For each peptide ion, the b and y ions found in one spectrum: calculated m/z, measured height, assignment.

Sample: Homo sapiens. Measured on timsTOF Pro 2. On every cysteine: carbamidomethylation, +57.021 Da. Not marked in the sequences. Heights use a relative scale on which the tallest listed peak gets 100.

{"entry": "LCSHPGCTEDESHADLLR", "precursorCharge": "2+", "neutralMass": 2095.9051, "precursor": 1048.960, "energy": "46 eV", "peaks": [
  {"moz": 401.29, "rel": 70, "annotation": "y3"},
  {"moz": 498.21, "rel": 81, "annotation": "b4"},
  {"moz": 587.35, "rel": 72, "annotation": "y5"},
  {"moz": 812.32, "rel": 100, "annotation": "b7"},
  {"moz": 913.37, "rel": 91, "annotation": "b8"},
  {"moz": 940.48, "rel": 65, "annotation": "y8"},
  {"moz": 1042.41, "rel": 72, "annotation": "b9"},
  {"moz": 1502.65, "rel": 83, "annotation": "y13"}
]}

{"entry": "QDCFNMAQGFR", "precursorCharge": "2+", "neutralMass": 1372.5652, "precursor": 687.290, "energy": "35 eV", "peaks": [
  {"moz": 322.19, "rel": 23, "annotation": "y2"},
  {"moz": 379.21, "rel": 62, "annotation": "y3"},
  {"moz": 404.12, "rel": 23, "annotation": "b3"},
  {"moz": 507.27, "rel": 55, "annotation": "y4"},
  {"moz": 551.19, "rel": 18, "annotation": "b4"},
  {"moz": 578.30, "rel": 100, "annotation": "y5"},
  {"moz": 665.23, "rel": 27, "annotation": "b5"},
  {"moz": 709.35, "rel": 49, "annotation": "y6"},
  {"moz": 796.28, "rel": 39, "annotation": "b6"},
  {"moz": 823.39, "rel": 94, "annotation": "y7"},
  {"moz": 970.46, "rel": 55, "annotation": "y8"},
  {"moz": 1130.49, "rel": 30, "annotation": "y9"},
  {"moz": 1245.51, "rel": 15, "annotation": "y10"}
]}

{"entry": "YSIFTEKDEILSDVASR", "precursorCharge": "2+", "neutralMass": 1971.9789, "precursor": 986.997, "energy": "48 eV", "peaks": [
  {"moz": 432.26, "rel": 48, "annotation": "y4"},
  {"moz": 511.26, "rel": 68, "annotation": "b4"},
  {"moz": 547.28, "rel": 44, "annotation": "y5"},
  {"moz": 612.30, "rel": 30, "annotation": "b5"},
  {"moz": 634.32, "rel": 58, "annotation": "y6"},
  {"moz": 747.40, "rel": 78, "annotation": "y7"},
  {"moz": 860.48, "rel": 65, "annotation": "y8"},
  {"moz": 869.44, "rel": 39, "annotation": "b7"},
  {"moz": 984.47, "rel": 57, "annotation": "b8"},
  {"moz": 989.53, "rel": 100, "annotation": "y9"},
  {"moz": 1104.55, "rel": 45, "annotation": "y10"},
  {"moz": 1232.65, "rel": 53, "annotation": "y11"},
  {"moz": 1361.69, "rel": 32, "annotation": "y12"},
  {"moz": 1462.74, "rel": 35, "annotation": "y13"}
]}

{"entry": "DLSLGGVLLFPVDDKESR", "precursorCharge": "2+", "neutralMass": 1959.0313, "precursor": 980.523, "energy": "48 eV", "peaks": [
  {"moz": 391.19, "rel": 42, "annotation": "y3"},
  {"moz": 429.23, "rel": 99, "annotation": "b4"},
  {"moz": 543.28, "rel": 100, "annotation": "b6"},
  {"moz": 634.32, "rel": 70, "annotation": "y5"},
  {"moz": 755.43, "rel": 46, "annotation": "b8"},
  {"moz": 1092.53, "rel": 51, "annotation": "y9"},
  {"moz": 1205.62, "rel": 100, "annotation": "y10"}
]}

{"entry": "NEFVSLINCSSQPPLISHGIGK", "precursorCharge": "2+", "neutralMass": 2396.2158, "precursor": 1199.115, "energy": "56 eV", "peaks": [
  {"moz": 391.16, "rel": 61, "annotation": "b3"},
  {"moz": 490.23, "rel": 94, "annotation": "b4"},
  {"moz": 511.30, "rel": 68, "annotation": "y5"},
  {"moz": 577.26, "rel": 57, "annotation": "b5"},
  {"moz": 598.33, "rel": 74, "annotation": "y6"},
  {"moz": 711.41, "rel": 100, "annotation": "y7"},
  {"moz": 1018.60, "rel": 88, "annotation": "y10"},
  {"moz": 1077.50, "rel": 41, "annotation": "b9"},
  {"moz": 1164.54, "rel": 43, "annotation": "b10"},
  {"moz": 1320.73, "rel": 46, "annotation": "y13"},
  {"moz": 1379.63, "rel": 35, "annotation": "b12"}
]}

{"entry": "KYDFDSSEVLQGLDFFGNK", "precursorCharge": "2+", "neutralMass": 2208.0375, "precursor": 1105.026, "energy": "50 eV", "peaks": [
  {"moz": 318.18, "rel": 79, "annotation": "y3"},
  {"moz": 407.19, "rel": 100, "annotation": "b3"},
  {"moz": 465.25, "rel": 53, "annotation": "y4"},
  {"moz": 612.31, "rel": 44, "annotation": "y5"},
  {"moz": 669.29, "rel": 51, "annotation": "b5"},
  {"moz": 756.32, "rel": 46, "annotation": "b6"},
  {"moz": 897.45, "rel": 58, "annotation": "y8"},
  {"moz": 972.39, "rel": 51, "annotation": "b8"},
  {"moz": 1025.51, "rel": 28, "annotation": "y9"},
  {"moz": 1071.46, "rel": 14, "annotation": "b9"},
  {"moz": 1138.59, "rel": 19, "annotation": "y10"},
  {"moz": 1237.66, "rel": 61, "annotation": "y11"},
  {"moz": 1366.70, "rel": 41, "annotation": "y12"},
  {"moz": 1369.63, "rel": 34, "annotation": "b12"},
  {"moz": 1540.76, "rel": 68, "annotation": "y14"},
  {"moz": 1597.74, "rel": 37, "annotation": "b14"}
]}

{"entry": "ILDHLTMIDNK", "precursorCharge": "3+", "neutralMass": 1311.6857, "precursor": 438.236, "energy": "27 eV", "peaks": [
  {"moz": 376.18, "rel": 51, "annotation": "y3"},
  {"moz": 479.26, "rel": 44, "annotation": "b4"},
  {"moz": 489.27, "rel": 23, "annotation": "y4"},
  {"moz": 543.77, "rel": 52, "annotation": "y9^2"},
  {"moz": 600.31, "rel": 49, "annotation": "y10^2"},
  {"moz": 620.31, "rel": 53, "annotation": "y5"},
  {"moz": 693.39, "rel": 39, "annotation": "b6"},
  {"moz": 721.35, "rel": 100, "annotation": "y6"},
  {"moz": 834.44, "rel": 26, "annotation": "y7"}
]}

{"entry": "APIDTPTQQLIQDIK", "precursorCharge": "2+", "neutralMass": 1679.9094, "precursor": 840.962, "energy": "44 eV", "peaks": [
  {"moz": 282.18, "rel": 61, "annotation": "b3"},
  {"moz": 375.22, "rel": 54, "annotation": "y3"},
  {"moz": 397.21, "rel": 47, "annotation": "b4"},
  {"moz": 498.26, "rel": 100, "annotation": "b5"},
  {"moz": 503.28, "rel": 23, "annotation": "y4"},
  {"moz": 595.31, "rel": 36, "annotation": "b6"},
  {"moz": 616.37, "rel": 39, "annotation": "y5"},
  {"moz": 696.36, "rel": 19, "annotation": "b7"},
  {"moz": 729.45, "rel": 24, "annotation": "y6"},
  {"moz": 824.41, "rel": 37, "annotation": "b8"},
  {"moz": 857.51, "rel": 29, "annotation": "y7"},
  {"moz": 952.47, "rel": 26, "annotation": "b9"},
  {"moz": 985.57, "rel": 13, "annotation": "y8"},
  {"moz": 1065.56, "rel": 17, "annotation": "b10"},
  {"moz": 1086.62, "rel": 32, "annotation": "y9"},
  {"moz": 1178.64, "rel": 17, "annotation": "b11"},
  {"moz": 1183.67, "rel": 40, "annotation": "y10"},
  {"moz": 1284.72, "rel": 21, "annotation": "y11"},
  {"moz": 1306.70, "rel": 28, "annotation": "b12"},
  {"moz": 1399.74, "rel": 28, "annotation": "y12"},
  {"moz": 1421.73, "rel": 21, "annotation": "b13"},
  {"moz": 1512.83, "rel": 8, "annotation": "y13"}
]}

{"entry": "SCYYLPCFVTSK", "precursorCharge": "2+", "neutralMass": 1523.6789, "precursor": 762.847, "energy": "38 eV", "peaks": [
  {"moz": 411.13, "rel": 18, "annotation": "b3"},
  {"moz": 434.26, "rel": 42, "annotation": "y4"},
  {"moz": 574.20, "rel": 63, "annotation": "b4"},
  {"moz": 581.33, "rel": 26, "annotation": "y5"},
  {"moz": 741.36, "rel": 81, "annotation": "y6"},
  {"moz": 838.41, "rel": 100, "annotation": "y7"},
  {"moz": 951.50, "rel": 42, "annotation": "y8"},
  {"moz": 1114.56, "rel": 38, "annotation": "y9"},
  {"moz": 1277.62, "rel": 46, "annotation": "y10"}
]}

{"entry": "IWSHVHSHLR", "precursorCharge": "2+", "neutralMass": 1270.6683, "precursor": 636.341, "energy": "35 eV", "peaks": [
  {"moz": 512.29, "rel": 46, "annotation": "y4"},
  {"moz": 524.26, "rel": 55, "annotation": "b4"},
  {"moz": 623.33, "rel": 79, "annotation": "b5"},
  {"moz": 649.35, "rel": 84, "annotation": "y5"},
  {"moz": 748.42, "rel": 68, "annotation": "y6"},
  {"moz": 885.48, "rel": 34, "annotation": "y7"},
  {"moz": 972.51, "rel": 100, "annotation": "y8"},
  {"moz": 984.48, "rel": 53, "annotation": "b8"}
]}

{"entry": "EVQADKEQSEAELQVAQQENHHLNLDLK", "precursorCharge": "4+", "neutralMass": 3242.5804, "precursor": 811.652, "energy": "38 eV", "peaks": [
  {"moz": 229.12, "rel": 61, "annotation": "b2"},
  {"moz": 260.20, "rel": 62, "annotation": "y2"},
  {"moz": 357.18, "rel": 12, "annotation": "b3"},
  {"moz": 375.22, "rel": 96, "annotation": "y3"},
  {"moz": 488.31, "rel": 64, "annotation": "y4"},
  {"moz": 602.35, "rel": 67, "annotation": "y5"},
  {"moz": 608.28, "rel": 58, "annotation": "b11^2"},
  {"moz": 616.82, "rel": 100, "annotation": "y10^2"},
  {"moz": 671.34, "rel": 19, "annotation": "b6"},
  {"moz": 672.80, "rel": 74, "annotation": "b12^2"},
  {"moz": 744.88, "rel": 51, "annotation": "y12^2"},
  {"moz": 780.40, "rel": 90, "annotation": "y13^2"},
  {"moz": 793.37, "rel": 88, "annotation": "b14^2"},
  {"moz": 829.93, "rel": 44, "annotation": "y14^2"},
  {"moz": 893.96, "rel": 40, "annotation": "y15^2"},
  {"moz": 950.51, "rel": 36, "annotation": "y16^2"},
  {"moz": 1006.48, "rel": 85, "annotation": "b18^2"},
  {"moz": 1015.03, "rel": 67, "annotation": "y17^2"},
  {"moz": 1050.55, "rel": 42, "annotation": "y18^2"},
  {"moz": 1103.60, "rel": 35, "annotation": "y9"},
  {"moz": 1344.59, "rel": 43, "annotation": "b12"}
]}

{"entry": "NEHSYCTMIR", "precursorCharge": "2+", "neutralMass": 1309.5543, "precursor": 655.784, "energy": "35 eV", "peaks": [
  {"moz": 244.09, "rel": 55, "annotation": "b2"},
  {"moz": 381.15, "rel": 24, "annotation": "b3"},
  {"moz": 419.24, "rel": 24, "annotation": "y3"},
  {"moz": 468.18, "rel": 19, "annotation": "b4"},
  {"moz": 520.29, "rel": 18, "annotation": "y4"},
  {"moz": 631.25, "rel": 28, "annotation": "b5"},
  {"moz": 680.32, "rel": 45, "annotation": "y5"},
  {"moz": 791.28, "rel": 23, "annotation": "b6"},
  {"moz": 843.39, "rel": 77, "annotation": "y6"},
  {"moz": 930.42, "rel": 100, "annotation": "y7"},
  {"moz": 1067.48, "rel": 58, "annotation": "y8"},
  {"moz": 1196.52, "rel": 19, "annotation": "y9"}
]}

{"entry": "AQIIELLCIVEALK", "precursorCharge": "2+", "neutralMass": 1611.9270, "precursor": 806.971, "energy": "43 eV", "peaks": [
  {"moz": 313.19, "rel": 64, "annotation": "b3"},
  {"moz": 331.23, "rel": 72, "annotation": "y3"},
  {"moz": 460.28, "rel": 56, "annotation": "y4"},
  {"moz": 559.34, "rel": 83, "annotation": "y5"},
  {"moz": 672.43, "rel": 56, "annotation": "y6"},
  {"moz": 781.48, "rel": 26, "annotation": "b7"},
  {"moz": 832.46, "rel": 100, "annotation": "y7"},
  {"moz": 945.54, "rel": 62, "annotation": "y8"},
  {"moz": 1058.63, "rel": 21, "annotation": "y9"},
  {"moz": 1187.67, "rel": 30, "annotation": "y10"},
  {"moz": 1300.75, "rel": 46, "annotation": "y11"},
  {"moz": 1413.84, "rel": 39, "annotation": "y12"}
]}